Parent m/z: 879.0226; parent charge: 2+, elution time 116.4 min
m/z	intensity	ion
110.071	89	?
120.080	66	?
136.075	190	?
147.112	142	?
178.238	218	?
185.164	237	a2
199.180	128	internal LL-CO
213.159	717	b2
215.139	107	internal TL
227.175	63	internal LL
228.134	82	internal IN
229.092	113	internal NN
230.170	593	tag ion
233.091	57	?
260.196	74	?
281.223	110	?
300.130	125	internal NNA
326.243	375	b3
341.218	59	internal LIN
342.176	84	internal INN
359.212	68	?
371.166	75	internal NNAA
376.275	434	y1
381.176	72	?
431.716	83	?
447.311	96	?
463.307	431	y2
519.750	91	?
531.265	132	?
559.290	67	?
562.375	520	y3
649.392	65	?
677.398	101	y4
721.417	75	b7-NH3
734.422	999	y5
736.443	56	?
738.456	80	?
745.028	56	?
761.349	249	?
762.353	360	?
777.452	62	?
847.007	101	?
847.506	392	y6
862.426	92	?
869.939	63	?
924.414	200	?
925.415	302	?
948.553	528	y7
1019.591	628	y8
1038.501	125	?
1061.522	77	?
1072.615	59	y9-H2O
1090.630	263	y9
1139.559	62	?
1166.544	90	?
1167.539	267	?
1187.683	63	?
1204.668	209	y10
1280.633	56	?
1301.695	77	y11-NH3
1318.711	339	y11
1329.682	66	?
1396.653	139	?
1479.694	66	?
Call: VLLINNAATLGDVSK[TMT6plex]
Match probability: 99%
Calculated mass: 1756.0297 Da
Precursor mass error: +0.5 ppm
Intensity explained: 65%
From protein: Sepiapterin reductase (SPR, A0ABI7XKL8)
Organism: Felis catus
Precursor neutral mass: 1756.031 Da

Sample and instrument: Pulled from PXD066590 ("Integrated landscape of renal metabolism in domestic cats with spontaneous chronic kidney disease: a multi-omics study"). Material from Felis catus was analysed. Sample details: material: kidney cortex. The digest was prepared with trypsin. Acquisition was done on Orbitrap Fusion Lumos.